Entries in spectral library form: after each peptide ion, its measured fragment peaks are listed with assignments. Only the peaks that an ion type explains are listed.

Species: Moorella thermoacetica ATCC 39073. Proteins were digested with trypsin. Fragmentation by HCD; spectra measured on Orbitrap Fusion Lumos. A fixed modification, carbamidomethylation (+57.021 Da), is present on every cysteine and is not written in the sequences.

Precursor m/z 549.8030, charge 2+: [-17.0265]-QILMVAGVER
158.092	6	y1-NH3
175.119	40	y1
197.129	5	a2
304.163	5	y2
310.213	5	a3
338.208	57	b3
460.252	37	y4
469.249	19	b4
531.290	100	y5
568.318	5	b5
630.358	76	y6
761.401	28	y7
Estimated probability: 0.99